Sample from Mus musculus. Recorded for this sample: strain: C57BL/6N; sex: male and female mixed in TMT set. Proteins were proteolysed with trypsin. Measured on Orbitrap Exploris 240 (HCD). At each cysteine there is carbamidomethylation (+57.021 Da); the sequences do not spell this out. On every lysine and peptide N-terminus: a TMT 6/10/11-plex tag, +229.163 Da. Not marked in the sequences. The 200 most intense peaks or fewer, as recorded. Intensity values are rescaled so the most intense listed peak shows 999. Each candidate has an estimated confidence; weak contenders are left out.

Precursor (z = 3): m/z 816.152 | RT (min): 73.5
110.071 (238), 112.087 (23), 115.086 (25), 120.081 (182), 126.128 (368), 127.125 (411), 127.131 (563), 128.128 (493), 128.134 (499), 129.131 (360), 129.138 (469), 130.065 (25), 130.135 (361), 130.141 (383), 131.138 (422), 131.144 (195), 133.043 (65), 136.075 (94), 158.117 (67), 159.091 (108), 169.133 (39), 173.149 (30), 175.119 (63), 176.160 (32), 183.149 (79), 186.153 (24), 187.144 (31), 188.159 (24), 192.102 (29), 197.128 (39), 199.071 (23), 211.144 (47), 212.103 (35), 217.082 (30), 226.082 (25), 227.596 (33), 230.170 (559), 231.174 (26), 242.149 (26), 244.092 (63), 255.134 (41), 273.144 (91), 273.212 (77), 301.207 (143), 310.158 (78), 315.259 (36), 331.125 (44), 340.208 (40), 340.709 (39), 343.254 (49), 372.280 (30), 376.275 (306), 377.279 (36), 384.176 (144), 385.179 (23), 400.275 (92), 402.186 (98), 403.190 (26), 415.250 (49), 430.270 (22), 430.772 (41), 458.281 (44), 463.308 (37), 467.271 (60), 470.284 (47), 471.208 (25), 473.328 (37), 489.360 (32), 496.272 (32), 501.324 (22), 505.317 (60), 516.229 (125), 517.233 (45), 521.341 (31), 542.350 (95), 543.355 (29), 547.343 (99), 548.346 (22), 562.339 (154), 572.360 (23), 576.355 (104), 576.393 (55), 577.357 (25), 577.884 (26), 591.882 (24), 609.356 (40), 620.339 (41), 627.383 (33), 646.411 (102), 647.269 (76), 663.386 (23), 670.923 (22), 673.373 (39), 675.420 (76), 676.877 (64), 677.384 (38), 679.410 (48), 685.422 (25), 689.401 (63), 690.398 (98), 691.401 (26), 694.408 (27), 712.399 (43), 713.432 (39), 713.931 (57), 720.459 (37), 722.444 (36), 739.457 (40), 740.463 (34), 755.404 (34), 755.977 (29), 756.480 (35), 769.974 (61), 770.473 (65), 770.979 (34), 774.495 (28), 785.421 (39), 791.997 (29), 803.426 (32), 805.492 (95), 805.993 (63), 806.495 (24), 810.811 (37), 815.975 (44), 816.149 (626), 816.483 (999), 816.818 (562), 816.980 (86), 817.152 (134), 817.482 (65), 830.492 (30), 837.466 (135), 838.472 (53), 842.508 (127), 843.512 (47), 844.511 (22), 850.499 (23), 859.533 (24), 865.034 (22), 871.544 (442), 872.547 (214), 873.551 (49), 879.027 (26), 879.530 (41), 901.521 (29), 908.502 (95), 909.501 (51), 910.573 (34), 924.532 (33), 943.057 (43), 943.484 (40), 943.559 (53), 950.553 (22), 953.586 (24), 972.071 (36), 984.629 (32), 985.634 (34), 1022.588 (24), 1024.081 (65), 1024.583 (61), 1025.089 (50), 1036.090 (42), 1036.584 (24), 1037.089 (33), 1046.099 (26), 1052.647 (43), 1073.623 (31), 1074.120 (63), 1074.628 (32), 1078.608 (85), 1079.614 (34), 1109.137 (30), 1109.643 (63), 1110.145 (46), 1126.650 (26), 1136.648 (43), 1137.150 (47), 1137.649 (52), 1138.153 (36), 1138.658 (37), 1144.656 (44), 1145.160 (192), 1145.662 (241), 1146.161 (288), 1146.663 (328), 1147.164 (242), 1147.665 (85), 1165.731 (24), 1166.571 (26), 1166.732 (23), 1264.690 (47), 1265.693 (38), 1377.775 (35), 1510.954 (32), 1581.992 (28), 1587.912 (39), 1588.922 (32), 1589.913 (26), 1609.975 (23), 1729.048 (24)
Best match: AVFVGRPIIWGLAFQGEK [almost certain, 99%]
Elemental formula: C112[13C]8H186N26[15N]2O26 | Calculated monoisotopic mass: 2445.4302 Da | Backbone bonds with an ion: 15 of 17 | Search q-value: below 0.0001 | From protein: 2-Hydroxyacid oxidase 1 (Hao1, Q9WU19) | Location: 310-327 | Observed mass: 2445.434 Da
Annotation:
376.275  y1
505.317  y2
562.339  y3
690.398  y4
837.466  y5
908.502  y6
1078.608  y8
1264.690  y9
1377.775  y10
1587.912  y12
950.553  y15^2
1024.081  y16^2
1073.623  y17^2
301.207  b1
400.275  b2
547.343  b3
646.411  b4
859.533  b6
430.270  b6^2
591.882  b9^2
713.432  b11^2
769.974  b12^2
1609.975  b13
805.492  b13^2
879.027  b14^2
943.057  b15^2
1036.090  b17^2
673.373  y4-NH3
685.422  b5-H2O
842.508  b6-NH3
470.284  b7-NH3^2
1052.647  b8-NH3
1165.731  b9-NH3
273.212  a1
372.280  a2
1581.992  a13
816.149  precursor^3
242.149  internal GLA
112.087  imm(R-NH3)
120.081  imm(F)
159.091  imm(W)
230.170  intact tag
126.128  tag reporter
127.125  tag reporter
127.131  tag reporter
128.128  tag reporter
128.134  tag reporter
129.131  tag reporter
129.138  tag reporter
130.135  tag reporter
130.141  tag reporter
131.138  tag reporter
131.144  tag reporter
231.174  intact tag iso1
377.279  y1 iso1
548.346  b3 iso1
691.401  y4 iso1
713.931  b11^2 iso1
770.473  b12^2 iso1
770.979  b12^2 iso2
805.993  b13^2 iso1
806.495  b13^2 iso2
816.483  precursor^3 iso1
816.818  precursor^3 iso2
817.152  precursor^3 iso3
838.472  y5 iso1
843.512  b6-NH3 iso1
844.511  b6-NH3 iso2
879.530  b14^2 iso1
909.501  y6 iso1
943.559  b15^2 iso1
1024.583  y16^2 iso1
1025.089  y16^2 iso2
1036.584  b17^2 iso1
1037.089  b17^2 iso2
1074.120  y17^2 iso1
1074.628  y17^2 iso2
1079.614  y8 iso1
1166.732  b9-NH3 iso1
1265.693  y9 iso1
1588.922  y12 iso1
1589.913  y12 iso2
Another precursor seems to contribute: HEIIQTLQMTDGLIPLEIR (3+), giving y1 175.119, b2 496.272, b3 609.356, y5 627.383, b4 722.444, y6 740.463, b5 850.499, y8 910.573, y10 1126.650